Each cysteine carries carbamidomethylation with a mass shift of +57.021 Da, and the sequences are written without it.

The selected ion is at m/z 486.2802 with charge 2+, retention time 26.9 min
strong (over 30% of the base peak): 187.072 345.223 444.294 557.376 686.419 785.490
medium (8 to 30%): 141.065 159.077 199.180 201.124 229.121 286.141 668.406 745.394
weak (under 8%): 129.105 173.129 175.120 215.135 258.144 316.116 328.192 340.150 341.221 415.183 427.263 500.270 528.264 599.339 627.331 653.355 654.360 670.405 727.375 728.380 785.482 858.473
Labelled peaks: 686.42 -> y6; 557.38 -> y5; 785.49 -> y7; 444.29 -> y4; 187.07 -> b2; 345.22 -> y3; 159.08 -> a2; 229.12 -> int EV; 286.14 -> b3; 201.12 -> int EV-28; 668.41 -> y6-18; 427.26 -> y4-17; 528.26 -> b5; 175.12 -> y1; 258.14 -> a3; 415.18 -> b4; 500.27 -> a5; 599.34 -> a6; 627.33 -> b6
Peptide: GEVELVGLR [0.99]
Precursor mass error: +1.1 ppm | Cleavages seen: 6 of 8 | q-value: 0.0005 | Residues the ladder does not order: G1-E2, G7-L8

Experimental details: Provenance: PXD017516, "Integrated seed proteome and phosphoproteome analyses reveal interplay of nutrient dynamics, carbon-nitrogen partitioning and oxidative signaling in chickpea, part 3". The sample under study is from Cicer arietinum. Proteins were proteolysed with trypsin. The spectra were recorded on TripleTOF 6600.